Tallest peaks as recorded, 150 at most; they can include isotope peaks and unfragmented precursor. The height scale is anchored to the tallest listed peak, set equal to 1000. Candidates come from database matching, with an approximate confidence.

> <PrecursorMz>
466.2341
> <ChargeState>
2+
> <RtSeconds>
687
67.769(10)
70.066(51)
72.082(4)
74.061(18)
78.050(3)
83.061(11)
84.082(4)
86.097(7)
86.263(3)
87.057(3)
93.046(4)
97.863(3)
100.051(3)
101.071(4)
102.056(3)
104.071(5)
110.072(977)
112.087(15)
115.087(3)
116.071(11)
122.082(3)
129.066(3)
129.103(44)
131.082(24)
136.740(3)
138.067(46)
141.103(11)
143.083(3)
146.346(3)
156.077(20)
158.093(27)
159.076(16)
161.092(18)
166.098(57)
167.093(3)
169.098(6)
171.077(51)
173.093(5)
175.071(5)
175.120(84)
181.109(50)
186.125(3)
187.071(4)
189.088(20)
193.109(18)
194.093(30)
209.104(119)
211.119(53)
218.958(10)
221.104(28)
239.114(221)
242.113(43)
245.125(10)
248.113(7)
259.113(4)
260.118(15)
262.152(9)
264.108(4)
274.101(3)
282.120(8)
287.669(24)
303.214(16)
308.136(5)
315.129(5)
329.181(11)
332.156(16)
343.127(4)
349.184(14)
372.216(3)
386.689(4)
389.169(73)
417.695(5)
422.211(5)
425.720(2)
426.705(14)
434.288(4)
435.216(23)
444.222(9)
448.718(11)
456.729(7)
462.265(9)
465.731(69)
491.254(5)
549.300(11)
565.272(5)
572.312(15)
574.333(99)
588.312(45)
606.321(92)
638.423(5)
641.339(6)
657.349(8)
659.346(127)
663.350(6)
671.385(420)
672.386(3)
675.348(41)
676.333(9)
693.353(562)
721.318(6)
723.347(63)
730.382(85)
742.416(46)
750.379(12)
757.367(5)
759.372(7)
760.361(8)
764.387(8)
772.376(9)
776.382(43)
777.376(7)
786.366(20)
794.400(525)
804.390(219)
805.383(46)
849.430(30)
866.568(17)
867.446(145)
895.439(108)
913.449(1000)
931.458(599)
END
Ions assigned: 110.07 (H immonium), 931.46 (precursor), 693.35 (y7), 794.40 (y8), 239.11 (b2), 606.32 (y6), 175.12 (y1), 211.12 (a2), 171.08 (int(TS-H2O)), 588.31 (y6-H2O), 675.35 (y7-H2O), 221.10 (b2-H2O), 158.09 (y1-NH3), 189.09 (int(TS)), 74.06 (T immonium), 161.09 (int(TS-CO)), 332.16 (y3-NH3), 112.09 (R-NH3 immonium), 349.18 (y3), 549.30 (y5), 245.13 (y2-NH3), 676.33 (y7-NH3), 462.27 (y4), 262.15 (y2), 777.38 (y8-NH3), 86.10 (L/I immonium), 565.27 (b6-H2O), 308.14 (b3-H2O), 175.07 (int(SS))
First choice: HTSGSLSSR, 0.99
Monoisotopic mass: 930.4519 Da | Matched intensity: 50% | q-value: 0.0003 | Protein match: Protein Aster-A (GRAMD1A, Q96CP6) | Protein's organism: Homo sapiens | Order not shown by the fragments: none

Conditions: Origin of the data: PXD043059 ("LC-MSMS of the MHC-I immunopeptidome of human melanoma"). Species sampled: Homo sapiens. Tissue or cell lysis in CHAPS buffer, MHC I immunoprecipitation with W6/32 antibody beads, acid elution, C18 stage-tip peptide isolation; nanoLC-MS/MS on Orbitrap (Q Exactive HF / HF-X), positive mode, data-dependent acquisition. Sample details: extract: MHC class I immunoprecipitated peptides. Protease digestion: not performed.